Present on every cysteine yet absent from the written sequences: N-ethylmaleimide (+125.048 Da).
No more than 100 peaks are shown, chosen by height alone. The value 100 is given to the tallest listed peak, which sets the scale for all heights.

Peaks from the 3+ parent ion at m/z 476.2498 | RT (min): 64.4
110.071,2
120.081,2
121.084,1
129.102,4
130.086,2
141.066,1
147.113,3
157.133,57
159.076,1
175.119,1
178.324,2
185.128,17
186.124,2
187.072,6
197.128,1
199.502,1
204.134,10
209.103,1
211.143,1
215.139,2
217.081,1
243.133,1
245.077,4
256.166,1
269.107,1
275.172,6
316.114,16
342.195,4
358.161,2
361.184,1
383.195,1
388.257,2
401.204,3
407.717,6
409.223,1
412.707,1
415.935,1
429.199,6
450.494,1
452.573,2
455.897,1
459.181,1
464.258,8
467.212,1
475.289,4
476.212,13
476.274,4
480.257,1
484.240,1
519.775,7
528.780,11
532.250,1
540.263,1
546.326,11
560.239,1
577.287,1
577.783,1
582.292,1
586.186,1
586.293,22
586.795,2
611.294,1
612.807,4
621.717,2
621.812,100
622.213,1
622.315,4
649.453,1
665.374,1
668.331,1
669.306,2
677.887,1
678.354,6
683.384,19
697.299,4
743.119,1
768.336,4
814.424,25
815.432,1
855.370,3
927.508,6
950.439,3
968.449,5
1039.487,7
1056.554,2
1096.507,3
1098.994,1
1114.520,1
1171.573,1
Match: ALADEIMHASLAGK (confidence 99%)
Modified residues: none | Formula: C61H103N17O20S | Precursor error: -0.7 ppm | Residues whose order the peaks leave open: A9-S10
Marked peaks: 110.071 immonium H | 129.102 y1-H2O | 130.086 y1-NH3 | 141.066 int. AS-H2O | 147.113 y1 | 157.133 a2 | 159.076 int. AS | 185.128 b2 | 186.124 y2-H2O | 187.072 int. AD | 204.134 y2 | 209.103 int. HA | 215.139 int. EI-CO | 217.081 int. DE-CO | 243.133 int. EI | 245.077 int. DE | 256.166 b3 | 269.107 int. MH | 275.172 y3 | 316.114 int. ADE | 342.195 y7++ | 358.161 int. DEI | 388.257 y4 | 407.717 y8++ | 409.223 int. HASL | 429.199 int. LADE | 452.573 y13+++ | 464.258 y9++ | 519.775 y10-H2O++ | 528.780 y10++ | 546.326 y6 | 577.287 y11-H2O++ | 586.293 y11++ | 586.795 y11++ M+1 | 612.807 y12-H2O++ | 621.812 y12++ | 622.315 y12++ M+1 | 665.374 y7-H2O | 678.354 y13++ | 683.384 y7 | 814.424 y8 | 815.432 y8 M+1 | 927.508 y9 | 1039.487 b10 | 1056.554 y10 | 1171.573 y11

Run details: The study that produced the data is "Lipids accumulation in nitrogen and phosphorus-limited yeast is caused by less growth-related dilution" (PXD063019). Species in the dataset: Yarrowia lipolytica and Rhodotorula toruloides. Experimental condition: strain: IFO0880; material: cells; method: label-free data-dependent acquisition, Orbitrap Fusion Lumos. Proteolysis: trypsin. Fragmented using HCD.